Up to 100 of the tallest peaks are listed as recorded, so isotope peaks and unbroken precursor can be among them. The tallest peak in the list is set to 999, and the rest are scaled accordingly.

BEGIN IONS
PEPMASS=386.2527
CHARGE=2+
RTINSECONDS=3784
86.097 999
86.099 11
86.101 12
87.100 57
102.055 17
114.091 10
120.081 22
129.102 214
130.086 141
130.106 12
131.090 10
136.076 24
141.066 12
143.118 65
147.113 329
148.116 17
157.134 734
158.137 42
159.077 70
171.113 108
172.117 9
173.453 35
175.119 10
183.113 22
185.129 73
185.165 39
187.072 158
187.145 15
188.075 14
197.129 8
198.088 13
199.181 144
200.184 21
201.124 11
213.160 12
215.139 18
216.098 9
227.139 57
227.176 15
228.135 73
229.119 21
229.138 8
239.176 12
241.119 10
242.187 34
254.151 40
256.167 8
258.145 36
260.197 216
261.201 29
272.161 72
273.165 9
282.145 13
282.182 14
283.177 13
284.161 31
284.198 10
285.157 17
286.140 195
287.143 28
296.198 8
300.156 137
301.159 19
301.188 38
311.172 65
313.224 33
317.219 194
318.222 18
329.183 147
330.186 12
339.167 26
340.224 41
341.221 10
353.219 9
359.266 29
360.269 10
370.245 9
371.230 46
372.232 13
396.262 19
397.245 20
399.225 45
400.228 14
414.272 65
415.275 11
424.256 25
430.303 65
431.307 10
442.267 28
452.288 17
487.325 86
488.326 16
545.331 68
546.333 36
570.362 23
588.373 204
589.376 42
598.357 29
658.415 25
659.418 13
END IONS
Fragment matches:
m/z 86.097: imm(L/I)
m/z 87.100: imm(L/I)+i
m/z 102.055: imm(E)
m/z 129.102: y1-18
m/z 130.086: y1-17
m/z 130.106: y1-18+i
m/z 131.090: y1-17+i
m/z 147.113: y1
m/z 148.116: y1+i
m/z 199.181: a2
m/z 200.184: a2+i
m/z 227.176: b2
m/z 242.187: y2-18
m/z 260.197: y2
m/z 261.201: y2+i
m/z 282.145: internal LGE-18
m/z 284.198: b3
m/z 286.140: internal GEV
m/z 287.143: internal GEV+i
m/z 300.156: internal LGE
m/z 301.159: internal LGE+i
m/z 359.266: y3
m/z 360.269: y3+i
m/z 399.225: internal LGEV
m/z 400.228: internal LGEV+i
m/z 545.331: y5
m/z 546.333: y5+i
m/z 658.415: y6
m/z 659.418: y6+i
Proposed peptide: LLGEVIK
Estimated probability: 95%
Modified residues: none; Elemental formula: C36H66N8O10; Precursor mass error: +0.9 ppm; Share of listed intensity explained: 47%; From protein: Biotin-dependent carboxylase domain protein (HMPREF0397_1183, D5RD98); Residues: 217-223; Protein's organism: Fusobacterium nucleatum; Neutral mass: 770.491 Da; Order not fixed by the main ion series: none

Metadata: The material is from Fusobacterium nucleatum subsp. nucleatum ATCC 23726. Sample conditions: strain: ATCC 23726; material: cells; genome: NZ_CP028109.1. Digestion enzyme: trypsin. The measurements used Orbitrap Fusion as the mass spectrometer and HCD for fragmentation.